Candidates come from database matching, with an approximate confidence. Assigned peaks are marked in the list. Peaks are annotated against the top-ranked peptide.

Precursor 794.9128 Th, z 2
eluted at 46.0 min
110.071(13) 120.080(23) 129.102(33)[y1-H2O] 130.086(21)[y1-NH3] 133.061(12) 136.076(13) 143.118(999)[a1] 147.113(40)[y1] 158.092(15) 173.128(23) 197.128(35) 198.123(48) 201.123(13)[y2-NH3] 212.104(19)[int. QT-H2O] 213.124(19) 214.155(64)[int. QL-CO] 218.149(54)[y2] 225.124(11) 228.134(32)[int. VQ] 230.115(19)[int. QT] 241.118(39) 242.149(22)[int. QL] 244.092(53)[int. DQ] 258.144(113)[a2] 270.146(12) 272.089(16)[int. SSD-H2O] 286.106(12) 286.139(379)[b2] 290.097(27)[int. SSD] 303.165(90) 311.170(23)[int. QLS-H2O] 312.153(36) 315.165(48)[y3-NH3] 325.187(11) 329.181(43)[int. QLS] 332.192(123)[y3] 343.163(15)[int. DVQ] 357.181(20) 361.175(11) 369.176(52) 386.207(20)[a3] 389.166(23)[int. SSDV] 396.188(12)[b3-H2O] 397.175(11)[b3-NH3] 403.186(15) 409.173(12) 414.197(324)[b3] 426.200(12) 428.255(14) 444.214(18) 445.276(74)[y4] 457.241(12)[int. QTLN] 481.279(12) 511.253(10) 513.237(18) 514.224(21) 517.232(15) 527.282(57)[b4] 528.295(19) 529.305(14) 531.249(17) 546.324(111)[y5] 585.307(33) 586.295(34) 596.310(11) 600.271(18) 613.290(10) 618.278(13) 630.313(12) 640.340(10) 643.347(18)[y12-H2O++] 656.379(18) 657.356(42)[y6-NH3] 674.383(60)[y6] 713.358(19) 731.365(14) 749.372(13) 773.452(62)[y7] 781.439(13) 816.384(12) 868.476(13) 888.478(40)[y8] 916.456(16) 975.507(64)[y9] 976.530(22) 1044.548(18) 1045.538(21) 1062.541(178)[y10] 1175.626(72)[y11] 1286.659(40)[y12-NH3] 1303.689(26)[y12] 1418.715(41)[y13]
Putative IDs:
1. [Carbamidomethyl]-IDQLSSDVQTLNAK: probable
Modifications: carbamidomethylation on the N-terminus
Formula: C66H113N19O26
Calculated monoisotopic mass: 1587.8104 Da
Bonds covered: 13 of 13
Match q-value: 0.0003
Protein match: Major outer membrane lipoprotein Lpp (lpp, P69778)
Position in protein: 27-40
Taxon: Escherichia coli
Residues the ladder does not order: none

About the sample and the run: organism=Escherichia coli. Digested with trypsin. Tandem mass spectra were obtained on Q Exactive by means of HCD fragmentation.